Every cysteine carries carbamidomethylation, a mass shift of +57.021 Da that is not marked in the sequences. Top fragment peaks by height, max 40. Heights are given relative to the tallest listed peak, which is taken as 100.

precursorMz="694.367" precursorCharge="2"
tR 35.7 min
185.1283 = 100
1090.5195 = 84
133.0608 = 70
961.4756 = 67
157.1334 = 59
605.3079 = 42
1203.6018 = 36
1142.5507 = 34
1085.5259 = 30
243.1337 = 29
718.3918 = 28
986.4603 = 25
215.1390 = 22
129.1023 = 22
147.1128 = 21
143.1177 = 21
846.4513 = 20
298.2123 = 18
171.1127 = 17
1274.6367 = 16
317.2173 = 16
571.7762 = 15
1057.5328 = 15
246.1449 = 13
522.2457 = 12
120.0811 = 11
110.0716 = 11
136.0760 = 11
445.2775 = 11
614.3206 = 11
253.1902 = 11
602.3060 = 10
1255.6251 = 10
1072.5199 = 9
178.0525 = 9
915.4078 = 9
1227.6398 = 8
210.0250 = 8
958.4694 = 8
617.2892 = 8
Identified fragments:
mz,ion
129.1023,y1-H2O+
143.1177,int(GL-CO)
147.1128,y1+
157.1334,a2+
171.1127,int(GL)
185.1283,b2+
215.1390,int(IE-CO)
243.1337,int(IE)
298.2123,b3+
317.2173,y3+
445.2775,y4+
602.3060,y10++
605.3079,y5+
718.3918,y6+
846.4513,y7+
961.4756,y8+
1090.5195,y9+
1203.6018,y10+
1274.6367,y11+
Peptide: IAIEDQICQGLK - 99%
Theoretical neutral mass: 1386.7177 Da; Matched intensity: 66%; Bond coverage: 10 of 11; Protein: Non-selective voltage-gated ion channel VDAC2 (VDAC2, P45880); Position in protein: 96-107; Neutral mass: 1386.719 Da; Stretches of unproven order: G10-L11

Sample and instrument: Organism(s): Homo sapiens. Sample conditions: strain: HUVEC; material: endothelial cell lysate immunoprecipitate; treatment: VEGF; time: 60 min; method: nanoLC-MS/MS Q Exactive, label-free DDA. Method used for fragmentation: HCD.